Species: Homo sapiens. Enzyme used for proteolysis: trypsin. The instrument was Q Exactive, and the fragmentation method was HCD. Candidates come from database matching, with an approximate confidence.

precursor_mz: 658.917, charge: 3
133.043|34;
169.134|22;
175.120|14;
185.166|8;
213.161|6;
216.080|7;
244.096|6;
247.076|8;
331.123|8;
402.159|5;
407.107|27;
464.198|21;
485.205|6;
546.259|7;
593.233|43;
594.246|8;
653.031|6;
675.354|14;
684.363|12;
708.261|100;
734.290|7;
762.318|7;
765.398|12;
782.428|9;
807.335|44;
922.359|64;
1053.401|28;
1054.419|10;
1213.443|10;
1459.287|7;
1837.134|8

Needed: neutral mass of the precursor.
It is 1973.729 Da, since (m/z − 1.00728) × 3 gives that value.

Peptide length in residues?
16 residues.

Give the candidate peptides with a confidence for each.
ASQDQTMC[Carbamidomethyl]MDVDEC[Carbamidomethyl]ER
Conf.: 0.99

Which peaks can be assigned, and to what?
* 175.120 = y1
* 464.198 = y3
* 593.233 = y4
* 708.261 = y5
* 807.335 = y6
* 922.359 = y7
* 1053.401 = y8
* 1213.443 = y9
* 402.159 = b4
* 762.318 = b7
* 244.096 = int(QD)
* 247.076 = int(MD)
* 407.107 = int(C[Carbamidomethyl]MD)
* 133.043 = immonium C(cam)

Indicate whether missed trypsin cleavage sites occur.
None.

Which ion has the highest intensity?
The peak at m/z 708.261 is assigned to y5, which represents the last 5 residues (DECER), charge 1+.